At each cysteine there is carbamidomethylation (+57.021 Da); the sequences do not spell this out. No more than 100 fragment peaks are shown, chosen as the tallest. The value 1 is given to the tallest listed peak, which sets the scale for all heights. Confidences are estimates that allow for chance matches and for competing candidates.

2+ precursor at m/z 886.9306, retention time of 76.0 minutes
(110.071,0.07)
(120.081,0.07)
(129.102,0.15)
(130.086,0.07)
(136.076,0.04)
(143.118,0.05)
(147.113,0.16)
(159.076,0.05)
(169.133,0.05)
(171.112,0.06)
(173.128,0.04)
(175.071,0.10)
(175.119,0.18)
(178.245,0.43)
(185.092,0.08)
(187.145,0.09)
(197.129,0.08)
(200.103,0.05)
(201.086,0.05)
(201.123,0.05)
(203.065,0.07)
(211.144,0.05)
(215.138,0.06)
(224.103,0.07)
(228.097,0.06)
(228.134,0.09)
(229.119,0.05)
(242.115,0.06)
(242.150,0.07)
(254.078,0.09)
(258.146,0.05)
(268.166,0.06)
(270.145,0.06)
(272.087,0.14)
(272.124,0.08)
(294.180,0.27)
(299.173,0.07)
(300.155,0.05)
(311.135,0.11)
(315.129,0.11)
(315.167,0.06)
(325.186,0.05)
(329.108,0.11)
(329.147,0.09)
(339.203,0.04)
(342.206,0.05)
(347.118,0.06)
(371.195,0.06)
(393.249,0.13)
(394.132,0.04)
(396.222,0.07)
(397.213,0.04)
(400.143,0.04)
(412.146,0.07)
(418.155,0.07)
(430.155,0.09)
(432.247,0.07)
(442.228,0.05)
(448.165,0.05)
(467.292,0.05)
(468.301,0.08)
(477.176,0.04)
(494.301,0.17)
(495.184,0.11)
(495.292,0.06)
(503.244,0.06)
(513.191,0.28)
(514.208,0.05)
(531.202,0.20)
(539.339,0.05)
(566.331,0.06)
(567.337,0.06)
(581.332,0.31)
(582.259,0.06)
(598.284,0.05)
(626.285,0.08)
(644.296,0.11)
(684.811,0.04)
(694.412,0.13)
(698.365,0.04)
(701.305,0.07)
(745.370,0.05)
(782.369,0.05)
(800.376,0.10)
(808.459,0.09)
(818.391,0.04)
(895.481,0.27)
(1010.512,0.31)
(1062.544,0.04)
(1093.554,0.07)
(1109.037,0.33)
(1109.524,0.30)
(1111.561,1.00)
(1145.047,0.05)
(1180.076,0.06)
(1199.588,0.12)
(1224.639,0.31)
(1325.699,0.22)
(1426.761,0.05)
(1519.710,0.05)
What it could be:
1. DSSGTTITDSNISTVFK	0.99
Elemental formula: C74H121N19O31
Theoretical neutral mass: 1771.8476 Da
Backbone bonds with an ion: 14 of 16
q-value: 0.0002
Protein: Copper amine oxidase-like protein (Moth_2343, Q2RG10)
Neutral mass: 1771.847 Da
Stretches of unproven order: D1-S2, S3-G4
Peak annotations:
  147.11 y(1)
  294.18 y(2)
  393.25 y(3)
  494.30 y(4)
  581.33 y(5)
  694.41 y(6)
  808.46 y(7)
  895.48 y(8)
  1010.51 y(9)
  1111.56 y(10)
  1224.64 y(11)
  1325.70 y(12)
  1426.76 y(13)
  203.07 b(2)
  347.12 b(4)
  448.17 b(5)
  129.10 y(1)-H2O
  130.09 y(1)-NH3
  1093.55 y(10)-H2O
  272.09 b(3)-H2O
  329.11 b(4)-H2O
  430.16 b(5)-H2O
  531.20 b(6)-H2O
  644.30 b(7)-H2O
  175.07 a(2)
  159.08 GT internal
  173.13 IS-CO internal
  187.15 TI-CO internal
  197.13 TI-H2O internal
  201.12 IS internal
  215.14 TI internal
  228.13 NI internal
  315.17 SNI internal
  418.16 TDSN internal
  120.08 immonium F

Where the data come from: The sample analysed here came from Moorella thermoacetica ATCC 39073. Digestion: trypsin. The instrument was Orbitrap Fusion Lumos, and the fragmentation method was HCD.